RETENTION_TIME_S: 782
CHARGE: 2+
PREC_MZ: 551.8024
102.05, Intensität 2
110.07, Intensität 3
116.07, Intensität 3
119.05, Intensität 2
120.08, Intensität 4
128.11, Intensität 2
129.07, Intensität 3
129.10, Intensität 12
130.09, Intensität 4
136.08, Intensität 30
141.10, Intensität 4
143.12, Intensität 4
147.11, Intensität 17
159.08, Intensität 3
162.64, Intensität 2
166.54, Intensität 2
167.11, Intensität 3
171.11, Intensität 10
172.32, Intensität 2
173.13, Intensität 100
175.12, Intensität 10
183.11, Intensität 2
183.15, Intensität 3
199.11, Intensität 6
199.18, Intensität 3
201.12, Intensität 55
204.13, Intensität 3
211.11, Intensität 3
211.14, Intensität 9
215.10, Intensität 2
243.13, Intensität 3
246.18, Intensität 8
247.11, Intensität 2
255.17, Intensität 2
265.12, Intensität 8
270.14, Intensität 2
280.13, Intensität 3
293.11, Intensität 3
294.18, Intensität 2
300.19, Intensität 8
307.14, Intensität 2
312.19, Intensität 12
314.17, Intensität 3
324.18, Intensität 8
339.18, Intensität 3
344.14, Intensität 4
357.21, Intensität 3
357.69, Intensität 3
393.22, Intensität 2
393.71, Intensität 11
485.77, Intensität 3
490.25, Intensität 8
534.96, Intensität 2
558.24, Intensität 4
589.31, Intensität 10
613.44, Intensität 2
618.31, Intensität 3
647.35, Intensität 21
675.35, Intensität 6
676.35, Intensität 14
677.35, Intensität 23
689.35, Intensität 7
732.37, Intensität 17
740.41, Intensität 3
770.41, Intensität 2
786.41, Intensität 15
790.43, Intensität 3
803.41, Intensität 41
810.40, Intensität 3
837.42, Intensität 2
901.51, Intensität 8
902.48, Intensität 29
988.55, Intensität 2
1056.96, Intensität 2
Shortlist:
* SLVAE[+14.0157]VDEVK (prob. 90%)
Modified residues: methylation on E5; Error: -1.4 ppm; Matched intensity: 55%; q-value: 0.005
Explained peaks: a2 = 173.13, b2 = 201.12, y7 = 803.41, y8 = 902.48, y1 = 147.11, y6 = 732.37, y1-18 = 129.10, internal-VA = 171.11, y5 = 589.31, y4 = 490.25, b3 = 300.19, y2 = 246.18, y1-17 = 130.09, internal-VA-28 = 143.12, internal-VDE = 344.14, y3-18 = 357.21, internal-VAE[+14.0157] = 314.17, internal-E[+14.0157]V = 243.13, y6-18^2+ = 357.69, internal-AE[+14.0157] = 215.10, b2-18 = 183.11, E immonium = 102.05

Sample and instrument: The study's record names Dictyostelium discoideum and Salmonella enterica subsp. enterica serovar Typhimurium str. 14028S. The sample: fraction: gel slice 2. Enzymatic digestion was performed using trypsin. Mass spectrometer Q Exactive, fragmentation HCD.